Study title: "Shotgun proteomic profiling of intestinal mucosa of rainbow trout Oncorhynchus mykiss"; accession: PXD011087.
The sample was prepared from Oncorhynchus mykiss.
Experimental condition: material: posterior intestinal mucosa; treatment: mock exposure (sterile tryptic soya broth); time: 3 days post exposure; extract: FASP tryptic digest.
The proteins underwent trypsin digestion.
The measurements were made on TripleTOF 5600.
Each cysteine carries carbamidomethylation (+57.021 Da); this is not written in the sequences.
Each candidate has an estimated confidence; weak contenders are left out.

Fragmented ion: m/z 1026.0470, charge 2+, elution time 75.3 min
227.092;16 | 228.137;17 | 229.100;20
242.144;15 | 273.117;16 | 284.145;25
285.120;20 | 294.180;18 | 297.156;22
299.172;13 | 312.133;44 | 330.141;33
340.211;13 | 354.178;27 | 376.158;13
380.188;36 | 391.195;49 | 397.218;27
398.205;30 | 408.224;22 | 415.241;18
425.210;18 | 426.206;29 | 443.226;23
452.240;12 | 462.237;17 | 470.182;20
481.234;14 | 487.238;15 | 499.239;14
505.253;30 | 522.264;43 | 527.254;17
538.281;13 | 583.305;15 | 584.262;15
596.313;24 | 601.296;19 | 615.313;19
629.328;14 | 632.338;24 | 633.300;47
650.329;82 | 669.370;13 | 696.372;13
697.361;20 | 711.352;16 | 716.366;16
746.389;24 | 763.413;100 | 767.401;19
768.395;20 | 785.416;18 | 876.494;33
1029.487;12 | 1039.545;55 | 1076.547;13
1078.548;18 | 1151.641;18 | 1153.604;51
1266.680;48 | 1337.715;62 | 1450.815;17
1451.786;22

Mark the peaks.
294.180: y2; 408.224: y3; 522.264: y4; 650.329: y5; 763.413: y6; 876.494: y7; 1039.545: y8; 1153.604: y9; 1266.680: y10; 1337.715: y11; 669.370: y11 2+; 1450.815: y12; 330.141: b4; 443.226: b5; 601.296: b7; 785.416: b9; 391.195: y3-NH3; 633.300: y5-NH3; 746.389: y6-NH3; 312.133: b4-H2O; 425.210: b5-H2O; 426.206: b5-NH3; 527.254: b6-NH3; 584.262: b7-NH3; 696.372: b8-H2O; 697.361: b8-NH3; 767.401: b9-H2O; 768.395: b9-NH3; 273.117: int. GNT; 299.172: int. ALN; 462.237: int. ALNY

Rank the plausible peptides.
GGNTLTGLALNYILQNNFK (prob. 99%)

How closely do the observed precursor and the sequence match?
Theoretical m/z = 1026.0496, thus error = -2.6 ppm.

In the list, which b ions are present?
b4, b5, b7 and b9.

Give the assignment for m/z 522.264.
m/z: 522.264 | Ion: y4 | Description: the last 4 residues (NNFK), charge 1+